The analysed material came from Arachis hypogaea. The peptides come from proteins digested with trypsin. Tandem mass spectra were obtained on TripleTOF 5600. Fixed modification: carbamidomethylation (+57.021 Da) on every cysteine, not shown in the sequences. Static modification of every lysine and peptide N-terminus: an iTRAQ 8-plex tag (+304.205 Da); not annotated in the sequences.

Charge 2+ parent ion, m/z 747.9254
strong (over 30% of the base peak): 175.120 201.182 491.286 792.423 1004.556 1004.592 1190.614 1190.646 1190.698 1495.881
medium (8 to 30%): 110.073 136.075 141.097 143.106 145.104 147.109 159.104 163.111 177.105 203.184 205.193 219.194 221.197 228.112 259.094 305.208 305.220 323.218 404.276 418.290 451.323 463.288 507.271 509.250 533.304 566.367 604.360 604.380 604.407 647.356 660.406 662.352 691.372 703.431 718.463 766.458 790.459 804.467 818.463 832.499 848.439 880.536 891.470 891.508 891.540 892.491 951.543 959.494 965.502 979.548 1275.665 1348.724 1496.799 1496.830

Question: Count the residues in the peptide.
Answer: 11 residues long.

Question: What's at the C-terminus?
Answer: The residue is arginine (R).

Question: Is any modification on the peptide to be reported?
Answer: No reportable modification.

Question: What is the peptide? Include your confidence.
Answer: WLVTASSALSR
Match probability: 0.99
Other contenders: -

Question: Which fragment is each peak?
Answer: 175.120: y1+, 463.288: a1+, 491.286: b1+, 533.304: y5+, 604.380: b2+, 691.372: y7+, 703.431: b3+, 792.423: y8+, 1004.556: y10+

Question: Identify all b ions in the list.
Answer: b1, b2 and b3.

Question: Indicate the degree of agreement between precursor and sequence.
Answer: Calculation gives m/z 747.9327, hence an error of -9.8 ppm.

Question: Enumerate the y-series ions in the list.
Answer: y1, y5, y7, y8 and y10.

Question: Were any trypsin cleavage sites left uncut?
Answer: Count: 0.